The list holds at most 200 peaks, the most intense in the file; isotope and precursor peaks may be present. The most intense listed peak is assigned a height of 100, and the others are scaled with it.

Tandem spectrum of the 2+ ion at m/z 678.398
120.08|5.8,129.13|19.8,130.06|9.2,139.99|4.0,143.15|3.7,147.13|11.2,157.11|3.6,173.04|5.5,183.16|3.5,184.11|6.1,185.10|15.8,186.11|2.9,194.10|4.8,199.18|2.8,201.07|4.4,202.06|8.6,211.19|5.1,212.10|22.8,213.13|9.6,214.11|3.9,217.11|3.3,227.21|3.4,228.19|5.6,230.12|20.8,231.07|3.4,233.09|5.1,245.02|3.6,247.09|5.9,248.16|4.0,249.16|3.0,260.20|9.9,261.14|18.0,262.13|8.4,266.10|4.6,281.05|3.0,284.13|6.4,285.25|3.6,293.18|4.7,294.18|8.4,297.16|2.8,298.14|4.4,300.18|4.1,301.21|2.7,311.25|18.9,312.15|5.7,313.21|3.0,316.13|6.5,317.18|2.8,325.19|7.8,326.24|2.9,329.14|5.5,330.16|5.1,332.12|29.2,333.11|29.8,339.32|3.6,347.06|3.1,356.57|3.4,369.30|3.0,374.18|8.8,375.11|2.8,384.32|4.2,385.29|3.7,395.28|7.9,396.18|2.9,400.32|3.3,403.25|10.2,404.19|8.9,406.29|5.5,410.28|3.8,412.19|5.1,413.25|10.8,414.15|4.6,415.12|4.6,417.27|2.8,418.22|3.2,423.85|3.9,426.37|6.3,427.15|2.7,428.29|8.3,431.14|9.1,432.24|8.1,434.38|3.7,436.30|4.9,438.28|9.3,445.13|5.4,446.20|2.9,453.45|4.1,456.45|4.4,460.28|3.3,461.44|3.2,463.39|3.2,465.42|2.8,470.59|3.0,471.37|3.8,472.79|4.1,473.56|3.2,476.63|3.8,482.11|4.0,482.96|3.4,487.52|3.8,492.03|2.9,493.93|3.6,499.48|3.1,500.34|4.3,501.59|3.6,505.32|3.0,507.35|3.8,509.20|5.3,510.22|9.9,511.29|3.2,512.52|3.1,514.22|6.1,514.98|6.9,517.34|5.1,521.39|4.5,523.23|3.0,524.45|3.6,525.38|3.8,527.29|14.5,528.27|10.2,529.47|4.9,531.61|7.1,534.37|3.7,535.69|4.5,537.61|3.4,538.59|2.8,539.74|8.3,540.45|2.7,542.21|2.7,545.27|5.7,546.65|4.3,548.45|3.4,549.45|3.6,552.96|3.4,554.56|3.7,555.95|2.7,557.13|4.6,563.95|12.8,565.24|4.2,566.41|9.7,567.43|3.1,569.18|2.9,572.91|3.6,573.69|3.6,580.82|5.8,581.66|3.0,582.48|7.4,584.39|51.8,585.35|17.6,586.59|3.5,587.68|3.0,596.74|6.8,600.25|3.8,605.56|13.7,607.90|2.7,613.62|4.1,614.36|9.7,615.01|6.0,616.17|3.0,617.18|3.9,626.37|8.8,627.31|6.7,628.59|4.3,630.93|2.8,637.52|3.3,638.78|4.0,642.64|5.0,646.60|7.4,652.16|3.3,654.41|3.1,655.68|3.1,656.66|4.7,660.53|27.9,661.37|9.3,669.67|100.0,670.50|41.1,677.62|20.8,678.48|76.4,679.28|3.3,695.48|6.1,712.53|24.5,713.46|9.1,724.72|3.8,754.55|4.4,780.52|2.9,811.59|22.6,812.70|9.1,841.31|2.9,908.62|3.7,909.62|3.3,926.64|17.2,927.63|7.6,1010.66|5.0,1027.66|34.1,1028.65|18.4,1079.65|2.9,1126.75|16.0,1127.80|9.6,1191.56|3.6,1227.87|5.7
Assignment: QTVTDVKPLNLK - 0.99
PTMs: none; Chemical formula: C60H106N16O19; Monoisotopic mass: 1354.7820 Da; Taxon: Ruminiclostridium cellulolyticum; Precursor neutral mass: 1354.781 Da; Specificity: one end was not made by the enzyme; Order taken from the database: P8-L9
Labelled peaks:
129.13  y(1)-H2O
147.13  y(1)
212.10  b(2)-H2O
230.12  b(2)
260.20  y(2)
311.25  b(3)-H2O
329.14  b(3)
374.18  y(3)
375.11  y(3) 13C
413.25  b(4)-NH3
517.34  a(5)
527.29  b(5)-H2O
545.27  b(5)
563.95  y(10)++
566.41  y(5)-H2O
584.39  y(5)
585.35  y(5) 13C
605.56  b(11)++ or y(11)-H2O++
614.36  y(11)++
626.37  b(6)-H2O
669.67  precursor-H2O++
712.53  y(6)
713.46  y(6) 13C
811.59  y(7)
812.70  y(7) 13C
908.62  y(8)-H2O
926.64  y(8)
927.63  y(8) 13C
1027.66  y(9)
1028.65  y(9) 13C
1079.65  b(10)-NH3
1126.75  y(10)
1127.80  y(10) 13C
1227.87  y(11)

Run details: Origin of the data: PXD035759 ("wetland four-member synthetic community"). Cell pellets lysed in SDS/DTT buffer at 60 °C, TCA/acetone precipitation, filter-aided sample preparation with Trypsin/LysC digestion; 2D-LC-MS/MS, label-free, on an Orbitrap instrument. Conditions of this sample: organism: Ruminiclostridium cellulolyticum + Desulfovibrio vulgaris + Methanospirillum hungatei + Methanosaeta concilii; strain: H10 + Hildenborough + JF-1 + GP6; material: cells (quad-culture cell pellet); medium: modified VM medium with 10 g/L cellulose. Protease for the digest: trypsin. MS/MS on LTQ Orbitrap Elite, fragmentation by HCD. The fragment scans are low resolution (about ±0.5 m/z).